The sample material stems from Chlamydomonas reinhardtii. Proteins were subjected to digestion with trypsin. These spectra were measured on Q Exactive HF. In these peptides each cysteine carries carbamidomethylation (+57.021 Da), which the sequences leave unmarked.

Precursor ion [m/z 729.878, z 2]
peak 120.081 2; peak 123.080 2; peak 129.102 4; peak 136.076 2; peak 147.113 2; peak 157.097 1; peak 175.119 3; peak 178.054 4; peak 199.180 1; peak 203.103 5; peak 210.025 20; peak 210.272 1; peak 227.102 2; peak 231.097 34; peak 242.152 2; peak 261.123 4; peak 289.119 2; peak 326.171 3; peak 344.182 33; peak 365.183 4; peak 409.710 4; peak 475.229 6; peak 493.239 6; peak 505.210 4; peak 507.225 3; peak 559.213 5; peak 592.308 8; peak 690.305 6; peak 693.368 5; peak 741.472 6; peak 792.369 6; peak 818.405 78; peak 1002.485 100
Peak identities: 147.113 = y1, 365.183 = y2, 493.239 = y3, 592.308 = y4, 818.405 = y6, 409.710 = y6++, 1002.485 = y8, 231.097 = b2, 344.182 = b3, 129.102 = y1-H2O, 475.229 = y3-H2O, 326.171 = b3-H2O, 203.103 = a2, 227.102 = int PE
Plausible peptides:
1. TELLPSPEVQW(diox)K: 0.90
PTMs: dioxidation on W11 | Molecular formula: C66H103N15O22 | Calculated monoisotopic mass: 1457.7402 Da | Bond coverage: 8 of 11 | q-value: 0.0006 | Neutral mass: 1457.741 Da | Order not fixed by the main ion series: T1-E2, P5-S6, P7-E8